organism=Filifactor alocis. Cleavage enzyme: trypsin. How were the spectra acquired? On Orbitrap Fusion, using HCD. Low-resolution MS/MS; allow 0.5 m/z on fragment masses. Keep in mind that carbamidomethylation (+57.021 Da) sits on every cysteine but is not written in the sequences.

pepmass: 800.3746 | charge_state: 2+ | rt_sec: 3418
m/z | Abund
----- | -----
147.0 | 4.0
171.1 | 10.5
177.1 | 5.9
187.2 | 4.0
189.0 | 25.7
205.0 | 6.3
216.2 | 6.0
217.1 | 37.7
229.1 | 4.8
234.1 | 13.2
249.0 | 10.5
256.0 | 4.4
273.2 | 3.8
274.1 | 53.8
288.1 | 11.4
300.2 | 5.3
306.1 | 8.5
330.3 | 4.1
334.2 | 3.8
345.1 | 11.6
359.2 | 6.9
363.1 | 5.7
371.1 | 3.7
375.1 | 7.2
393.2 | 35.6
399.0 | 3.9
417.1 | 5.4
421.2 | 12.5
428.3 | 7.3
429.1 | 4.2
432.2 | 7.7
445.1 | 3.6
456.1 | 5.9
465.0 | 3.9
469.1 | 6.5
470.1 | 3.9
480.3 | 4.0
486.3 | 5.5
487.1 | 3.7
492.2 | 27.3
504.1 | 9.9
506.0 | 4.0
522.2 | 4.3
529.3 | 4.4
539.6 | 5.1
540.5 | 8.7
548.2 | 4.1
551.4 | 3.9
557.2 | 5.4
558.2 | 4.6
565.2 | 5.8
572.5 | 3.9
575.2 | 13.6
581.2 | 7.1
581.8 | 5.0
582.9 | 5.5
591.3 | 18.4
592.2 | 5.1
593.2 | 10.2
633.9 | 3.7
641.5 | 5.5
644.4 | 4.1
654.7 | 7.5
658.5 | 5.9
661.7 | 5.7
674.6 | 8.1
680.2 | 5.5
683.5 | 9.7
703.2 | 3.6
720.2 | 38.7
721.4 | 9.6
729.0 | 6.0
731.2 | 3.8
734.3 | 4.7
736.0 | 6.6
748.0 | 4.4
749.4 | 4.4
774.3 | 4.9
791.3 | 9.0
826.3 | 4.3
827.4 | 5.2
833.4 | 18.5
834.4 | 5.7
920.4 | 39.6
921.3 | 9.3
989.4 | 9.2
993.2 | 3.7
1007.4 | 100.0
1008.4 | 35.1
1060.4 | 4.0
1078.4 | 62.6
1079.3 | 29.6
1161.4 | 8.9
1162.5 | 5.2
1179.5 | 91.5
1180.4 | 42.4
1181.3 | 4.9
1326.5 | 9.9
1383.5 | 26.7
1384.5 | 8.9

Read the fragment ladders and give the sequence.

Taking the precursor at m/z 800.3746 with its charge of 2+, we get a neutral mass of 1598.735 Da.

In the y series, reading runs from the C-terminus and begins at water plus a proton (19.018):
y1 147.0: +128.0 = K/Q
y2 234.1: +87.1 = S
y3 363.1: +129.0 = E
y4 492.2: +129.1 = E
y5 591.3: +99.1 = V
y6 720.2: +128.9 = E
y7 833.4: +113.2 = L/I
y8 920.4: +87.0 = S
y9 1007.4: +87.0 = S
y10 1078.4: +71.0 = A
y11 1179.5: +101.1 = T
y12 1326.5: +147.0 = F
y13 1383.5: +57.0 = G
From the last y ion up to MH+: 216.2 = a gap consistent with D + T, or E + S

b series, read from the N-terminus, beginning at a proton (1.007):
b2 217.1: +216.1 = a gap consistent with D + T, or E + S
b3 274.1: +57.0 = G
b4 421.2: +147.1 = F
b5 522.2: +101.0 = T
b6 593.2: +71.0 = A
b7 680.2: +87.0 = S

What the steps support is [gap 216.1]GFTASSLEVEES(K/Q); they leave the rest open. Read L as L or I.

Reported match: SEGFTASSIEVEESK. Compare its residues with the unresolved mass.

216.1 Da is SE, whose residues add up to 216.075.
Total: 1598.731 Da calculated, 1598.735 Da from the precursor.

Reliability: high, 99%
Peak identities: 147.0 -> y1 | 234.1 -> y2 | 363.1 -> y3 | 492.2 -> y4 | 591.3 -> y5 | 720.2 -> y6 | 833.4 -> y7 | 920.4 -> y8 | 1007.4 -> y9 | 1078.4 -> y10 | 1179.5 -> y11 | 1326.5 -> y12 | 1383.5 -> y13 | 217.1 -> b2 | 274.1 -> b3 | 421.2 -> b4 | 522.2 -> b5 | 593.2 -> b6 | 680.2 -> b7 | 345.1 -> y3-18 | 703.2 -> y6-17 | 989.4 -> y9-18 | 1060.4 -> y10-18 | 1161.4 -> y11-18 | 683.5 -> y13-18^2+ | 256.0 -> b3-18 | 575.2 -> b6-18 | 189.0 -> a2 | 393.2 -> a4 | 565.2 -> a6 | 504.1 -> b5-18 or y9^2+ | 791.3 -> prec-18^2+ | 592.2 -> y5 isotope | 721.4 -> y6 isotope | 834.4 -> y7 isotope | 921.3 -> y8 isotope | 1008.4 -> y9 isotope | 1079.3 -> y10 isotope | 1180.4 -> y11 isotope | 1384.5 -> y13 isotope